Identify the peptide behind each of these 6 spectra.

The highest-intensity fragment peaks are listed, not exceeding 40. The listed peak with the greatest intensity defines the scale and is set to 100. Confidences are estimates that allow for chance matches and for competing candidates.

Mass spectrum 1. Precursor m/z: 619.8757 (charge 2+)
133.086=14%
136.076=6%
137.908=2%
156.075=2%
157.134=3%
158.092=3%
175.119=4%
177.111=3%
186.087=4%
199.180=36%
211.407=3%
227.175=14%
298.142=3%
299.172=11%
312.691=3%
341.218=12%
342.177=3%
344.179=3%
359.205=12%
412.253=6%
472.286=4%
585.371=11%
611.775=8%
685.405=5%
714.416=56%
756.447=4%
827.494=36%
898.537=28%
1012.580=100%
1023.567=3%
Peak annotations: y(1) +R = 175.119, y(3) +SP = 359.205, y(4) +I = 472.286, y(5) +L = 585.371, y(6) +E = 714.416, y(7) +I = 827.494, y(8) +A = 898.537, y(9) +N = 1012.580, b(2) +LI = 227.175, b(3) +N = 341.218, b(4) +A = 412.253, y(1)-NH3 = 158.092, y(3)-NH3 = 342.177, a(2) = 199.180, int(NA) = 186.087, int(INA) = 299.172
Putative IDs:
#1 LINAIELISPR - 99%
Modified residues: none
Formula: C56H99N15O16
Explained intensity: 84%
Cleavages seen: 8 of 10
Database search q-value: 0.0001
Taxon: Trichoplusia ni
Precursor neutral mass: 1237.737 Da

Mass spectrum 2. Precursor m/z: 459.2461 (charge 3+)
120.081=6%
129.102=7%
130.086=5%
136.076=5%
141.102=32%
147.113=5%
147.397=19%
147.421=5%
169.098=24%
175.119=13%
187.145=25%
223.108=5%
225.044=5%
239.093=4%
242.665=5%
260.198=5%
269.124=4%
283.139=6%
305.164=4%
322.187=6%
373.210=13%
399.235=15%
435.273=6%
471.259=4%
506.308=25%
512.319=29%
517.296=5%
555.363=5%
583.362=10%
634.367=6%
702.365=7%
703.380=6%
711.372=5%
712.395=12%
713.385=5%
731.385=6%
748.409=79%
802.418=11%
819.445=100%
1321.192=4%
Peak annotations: y(1) +K = 147.113, y(2) +I = 260.198, y(4) +EQ = 517.296, b(3) +ERL = 399.235, b(4) +L = 512.319, b(5) +A = 583.362, b(6) +E = 712.395, y(1)-H2O = 129.102, y(1)-NH3 = 130.086, b(2)-NH3 = 269.124, a(5) = 555.363
Putative IDs:
#1 ERLLAEM[+15.9949]EQIK - 99%
Modified residues: oxidation on M7
Formula: C58H102N16O20S
Explained intensity: 19%
Cleavages seen: 7 of 10
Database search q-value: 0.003
Taxon: Trichoplusia ni
Precursor neutral mass: 1374.716 Da

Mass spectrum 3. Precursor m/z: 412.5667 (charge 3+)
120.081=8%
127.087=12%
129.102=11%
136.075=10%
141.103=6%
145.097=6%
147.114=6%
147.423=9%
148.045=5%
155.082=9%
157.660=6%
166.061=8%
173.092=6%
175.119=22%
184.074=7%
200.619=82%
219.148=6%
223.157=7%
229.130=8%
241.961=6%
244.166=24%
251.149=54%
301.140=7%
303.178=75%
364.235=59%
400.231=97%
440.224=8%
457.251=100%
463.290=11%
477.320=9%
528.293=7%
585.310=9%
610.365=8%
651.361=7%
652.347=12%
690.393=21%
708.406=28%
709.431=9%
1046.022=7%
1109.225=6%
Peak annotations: y(1) +R = 175.119, y(3) +GA = 303.178, y(4) +P = 400.231, y(4)(2+) = 200.619, y(5) +G = 457.251, y(5)(2+) = 229.130, y(6) +A = 528.293, y(7) +G = 585.310, b(2) +LH = 251.149, b(3) +L = 364.235, b(4) +L = 477.320, b(7) +SSG = 708.406, y(5)-NH3 = 440.224, b(7)-H2O = 690.393, a(2) = 223.157, int(GP-CO) = 127.087, int(GP) = 155.082
Putative IDs:
#1 LHLLSSGAGPGAR - 99%
Modified residues: none
Formula: C53H90N18O16
Explained intensity: 76%
Cleavages seen: 9 of 12
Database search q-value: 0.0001
Precursor neutral mass: 1234.678 Da

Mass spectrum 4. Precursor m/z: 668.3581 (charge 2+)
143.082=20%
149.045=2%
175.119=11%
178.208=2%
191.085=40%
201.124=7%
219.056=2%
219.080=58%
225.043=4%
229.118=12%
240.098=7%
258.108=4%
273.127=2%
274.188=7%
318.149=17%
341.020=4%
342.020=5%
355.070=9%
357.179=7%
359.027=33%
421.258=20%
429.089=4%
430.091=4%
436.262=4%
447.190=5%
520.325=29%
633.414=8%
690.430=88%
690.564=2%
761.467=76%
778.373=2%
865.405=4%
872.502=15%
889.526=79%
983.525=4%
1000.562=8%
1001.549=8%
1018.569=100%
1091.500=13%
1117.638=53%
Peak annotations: y(1) +R = 175.119, y(2) +V = 274.188, y(3) +F = 421.258, y(4) +V = 520.325, y(5) +I = 633.414, y(6) +G = 690.430, y(7) +A = 761.467, y(8) +Q = 889.526, y(9) +E = 1018.569, y(10) +V = 1117.638, b(2) +SM = 219.080, b(3) +V = 318.149, b(4) +E = 447.190, y(8)-NH3 = 872.502, y(9)-H2O = 1000.562, y(9)-NH3 = 1001.549, a(2) = 191.085, int(VE-CO) = 201.124, int(VE) = 229.118, int(EQ-H2O) = 240.098, int(EQ) = 258.108, int(VEQ) = 357.179
Putative IDs:
#1 SMVEQAGIVFVR - 99%
Modified residues: none
Formula: C59H98N16O17S
Explained intensity: 85%
Cleavages seen: 10 of 11
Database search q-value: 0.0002
Taxon: Trichoplusia ni
Precursor neutral mass: 1334.702 Da

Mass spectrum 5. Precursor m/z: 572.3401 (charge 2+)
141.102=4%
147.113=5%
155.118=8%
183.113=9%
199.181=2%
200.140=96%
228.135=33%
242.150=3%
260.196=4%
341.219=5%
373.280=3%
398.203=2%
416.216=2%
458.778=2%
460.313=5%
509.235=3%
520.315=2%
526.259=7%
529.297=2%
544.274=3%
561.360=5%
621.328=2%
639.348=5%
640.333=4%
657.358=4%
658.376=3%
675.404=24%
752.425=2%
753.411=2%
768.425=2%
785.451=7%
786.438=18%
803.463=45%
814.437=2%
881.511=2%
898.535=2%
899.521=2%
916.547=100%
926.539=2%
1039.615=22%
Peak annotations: y(1) +K = 147.113, y(2) +I = 260.196, y(3) +L = 373.280, y(4) +S = 460.313, y(5) +T = 561.360, y(6) +N = 675.404, y(7) +Q = 803.463, y(8) +I = 916.547, y(8)(2+) = 458.778, b(2) +NI = 228.135, b(3) +I = 341.219, y(6)-NH3 = 658.376, y(7)-H2O = 785.451, y(7)-NH3 = 786.438, y(8)-H2O = 898.535, y(8)-NH3 = 899.521, a(2) = 200.140, int(IQ) = 242.150, int(NTSL) = 416.216
Putative IDs:
#1 NIIQNTSLIK - 99%
Modified residues: none
Formula: C50H90N14O16
Explained intensity: 80%
Cleavages seen: 8 of 9
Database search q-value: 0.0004
Taxon: Trichoplusia ni
Precursor neutral mass: 1142.666 Da

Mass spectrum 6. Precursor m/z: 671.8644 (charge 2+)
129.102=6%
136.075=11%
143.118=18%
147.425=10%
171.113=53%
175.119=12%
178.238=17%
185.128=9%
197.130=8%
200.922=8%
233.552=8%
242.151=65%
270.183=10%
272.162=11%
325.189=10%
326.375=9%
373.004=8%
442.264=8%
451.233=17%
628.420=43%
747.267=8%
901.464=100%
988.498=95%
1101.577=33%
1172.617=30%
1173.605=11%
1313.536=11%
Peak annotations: y(8) = 901.464, y(8)(2+) = 451.233, y(9) +S = 988.498, y(10) +L = 1101.577, y(11) +A = 1172.617, b(2) +AV = 171.113, b(3) +A = 242.151, b(5) +LS = 442.264, y(1)-H2O = 129.102, a(2) = 143.118, int(AL) = 185.128, int(ALS) = 272.162
Putative IDs:
#1 AVALSPDQELATK - 90%
Modified residues: none
Formula: C58H99N15O21
Explained intensity: 71%
Cleavages seen: 4 of 12
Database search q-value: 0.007
Precursor neutral mass: 1341.714 Da

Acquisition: The study covers Spodoptera frugiperda and Trichoplusia ni. Protein cleavage by trypsin. The software merged each recognised isotope cluster into one peak at charge 1.